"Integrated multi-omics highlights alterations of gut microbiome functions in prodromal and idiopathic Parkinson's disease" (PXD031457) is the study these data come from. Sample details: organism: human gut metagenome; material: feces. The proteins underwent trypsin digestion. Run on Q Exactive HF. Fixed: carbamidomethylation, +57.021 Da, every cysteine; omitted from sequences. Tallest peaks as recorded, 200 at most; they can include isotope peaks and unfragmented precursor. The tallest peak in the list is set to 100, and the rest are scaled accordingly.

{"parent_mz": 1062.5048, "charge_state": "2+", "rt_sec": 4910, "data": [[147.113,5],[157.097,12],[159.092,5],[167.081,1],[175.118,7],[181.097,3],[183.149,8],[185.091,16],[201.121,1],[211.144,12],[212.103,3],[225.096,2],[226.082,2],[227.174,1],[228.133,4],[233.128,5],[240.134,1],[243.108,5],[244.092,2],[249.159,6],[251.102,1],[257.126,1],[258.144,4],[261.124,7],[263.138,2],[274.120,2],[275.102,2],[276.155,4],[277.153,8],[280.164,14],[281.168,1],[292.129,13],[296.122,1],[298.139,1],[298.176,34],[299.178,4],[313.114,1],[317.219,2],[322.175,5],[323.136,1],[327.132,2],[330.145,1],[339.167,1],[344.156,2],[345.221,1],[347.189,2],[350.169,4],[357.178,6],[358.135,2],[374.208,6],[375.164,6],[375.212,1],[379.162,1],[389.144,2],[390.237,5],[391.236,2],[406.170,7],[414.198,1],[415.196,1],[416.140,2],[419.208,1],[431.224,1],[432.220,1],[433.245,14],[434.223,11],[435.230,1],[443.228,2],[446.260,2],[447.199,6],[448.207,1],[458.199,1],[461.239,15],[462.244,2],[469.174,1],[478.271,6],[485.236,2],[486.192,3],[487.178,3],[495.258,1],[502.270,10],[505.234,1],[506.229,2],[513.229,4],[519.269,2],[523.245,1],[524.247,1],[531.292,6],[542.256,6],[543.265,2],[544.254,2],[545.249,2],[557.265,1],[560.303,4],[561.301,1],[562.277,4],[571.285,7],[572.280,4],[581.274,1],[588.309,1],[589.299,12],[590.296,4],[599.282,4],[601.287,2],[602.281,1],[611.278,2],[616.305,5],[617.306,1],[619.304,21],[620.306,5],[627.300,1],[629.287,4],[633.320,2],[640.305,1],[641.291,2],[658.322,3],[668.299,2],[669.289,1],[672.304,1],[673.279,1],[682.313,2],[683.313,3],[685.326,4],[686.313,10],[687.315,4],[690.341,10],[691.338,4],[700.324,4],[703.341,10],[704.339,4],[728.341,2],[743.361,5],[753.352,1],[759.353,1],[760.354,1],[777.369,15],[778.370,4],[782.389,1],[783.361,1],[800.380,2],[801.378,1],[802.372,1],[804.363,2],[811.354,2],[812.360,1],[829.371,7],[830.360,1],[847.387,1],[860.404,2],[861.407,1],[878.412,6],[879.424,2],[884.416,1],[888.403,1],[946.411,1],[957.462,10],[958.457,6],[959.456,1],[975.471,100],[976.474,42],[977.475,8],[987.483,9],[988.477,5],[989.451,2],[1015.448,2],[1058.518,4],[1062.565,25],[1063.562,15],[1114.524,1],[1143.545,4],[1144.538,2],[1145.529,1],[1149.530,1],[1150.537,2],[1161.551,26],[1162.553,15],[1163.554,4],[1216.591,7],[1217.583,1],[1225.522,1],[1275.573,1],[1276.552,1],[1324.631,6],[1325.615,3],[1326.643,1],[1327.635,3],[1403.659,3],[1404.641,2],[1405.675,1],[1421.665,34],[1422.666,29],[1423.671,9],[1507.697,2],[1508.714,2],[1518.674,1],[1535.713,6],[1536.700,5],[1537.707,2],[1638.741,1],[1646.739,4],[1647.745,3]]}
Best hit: SPLYQNPYWPTSAGQSAEK [99%]
Modified residues: none
Mass error: -0.4 ppm
Matched intensity: 70%
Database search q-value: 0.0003
Residues the ladder does not order: S1-P2, P7-Y8
Ion assignments:
  975.471 y(10)+
  976.474 y(10)+ iso1
  298.176 b(3)+
  1421.665 y(13)+
  1422.666 y(13)+ iso1
  1161.551 y(11)+
  619.304 y(6)+
  185.091 b(2)+
  777.369 y(8)+
  1162.553 y(11)+ iso1
  461.239 b(4)+
  280.164 b(3)-H2O+
  433.245 a(4)+
  292.129 int. YQ
  157.097 a(2)+
  211.144 int. PL
  589.299 b(5)+
  434.223 y(4)+
  690.341 y(7)+
  957.462 y(10)-H2O+
  703.341 b(6)+
  686.313 b(6)-NH3+
  1423.671 y(13)+ iso2
  183.149 int. PL-CO
  977.475 y(10)+ iso2
  277.153 int. LY
  261.124 int. PY
  406.170 int. YQN
  571.285 b(5)-H2O+
  1535.713 y(14)+
  374.208 int. PLY
  447.199 int. PYW
  878.412 y(9)+
  542.256 int. PTSAGQ
  249.159 int. LY-CO
  375.164 int. NPY
  357.178 int. PTSA
  616.305 int. PLYQN
  147.113 y(1)+
  233.128 int. PY-CO
  620.306 y(6)+ iso1
  159.092 Imm-W
  243.108 int. QN
  778.370 y(8)+ iso1
  1163.554 y(11)+ iso2
  687.315 b(6)-NH3+ iso1
  258.144 y(2)-H2O+
  299.178 b(3)+ iso1
  685.326 b(6)-H2O+
  590.296 b(5)+ iso1
  1646.739 y(15)-NH3+
  1143.545 y(11)-H2O+
  276.155 y(2)+
  704.339 b(6)+ iso1
  562.277 y(5)+
  1403.659 y(13)-H2O+
  212.103 int. NP
  1647.745 y(15)-NH3+ iso1
  543.265 int. PTSAGQ iso1
  443.228 b(4)-H2O+
  879.424 y(9)+ iso1
  344.156 int. SAGQ
  601.287 y(6)-H2O+
  1404.641 y(13)-NH3+
  347.189 y(3)+
  545.249 y(5)-NH3+
  544.254 int. PYWP
  860.404 y(9)-H2O+
  462.244 b(4)+ iso1
  1150.537 b(9)+ iso1
  861.407 y(9)-H2O+ iso1
  448.207 int. PYW iso1
  375.212 int. PLY iso1
  1149.530 b(9)+
  602.281 y(6)-NH3+
  581.274 y(11)++
  783.361 b(7)-NH3+
  1518.674 y(14)-NH3+
  617.306 int. PLYQN iso1
  257.126 int. AGQ
  435.230 y(4)+ iso1
  281.168 b(3)-H2O+ iso1
  414.198 int. PTSAG
  561.301 a(5)+
  760.354 y(8)-NH3+
  782.389 b(7)-H2O+
  167.081 b(2)-H2O+